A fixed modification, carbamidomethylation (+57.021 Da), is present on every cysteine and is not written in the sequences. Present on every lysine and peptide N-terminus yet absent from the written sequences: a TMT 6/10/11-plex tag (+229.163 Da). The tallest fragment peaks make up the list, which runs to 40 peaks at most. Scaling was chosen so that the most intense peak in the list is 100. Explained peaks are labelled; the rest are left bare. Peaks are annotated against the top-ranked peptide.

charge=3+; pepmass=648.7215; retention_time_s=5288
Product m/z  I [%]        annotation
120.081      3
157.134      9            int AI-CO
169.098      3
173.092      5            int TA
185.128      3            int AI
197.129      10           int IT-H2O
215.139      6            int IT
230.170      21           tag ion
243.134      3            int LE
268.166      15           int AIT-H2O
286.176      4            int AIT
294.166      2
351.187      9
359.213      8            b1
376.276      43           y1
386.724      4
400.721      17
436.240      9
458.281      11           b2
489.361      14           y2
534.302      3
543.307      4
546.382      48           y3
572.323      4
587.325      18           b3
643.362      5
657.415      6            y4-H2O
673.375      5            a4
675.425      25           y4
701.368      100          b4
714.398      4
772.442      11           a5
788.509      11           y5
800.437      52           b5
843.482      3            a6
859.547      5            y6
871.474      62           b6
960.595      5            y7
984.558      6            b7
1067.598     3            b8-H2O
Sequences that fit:
1) EVENVAITALEGLK (99%)
Mods: only the fixed ones; Bond coverage: 13 of 13; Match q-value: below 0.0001; Protein match: Creatine kinase S-type, mitochondrial (Ckmt2, Q6P8J7); Organism: Mus musculus; Measured neutral mass: 1943.143 Da; Order not fixed by the main ion series: none

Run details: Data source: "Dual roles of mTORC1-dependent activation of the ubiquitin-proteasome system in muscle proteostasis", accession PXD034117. The sample under study is from Mus musculus. Recorded for this sample: material: skeletal muscle. Cleaved with trypsin. The peptides were measured on Q Exactive HF.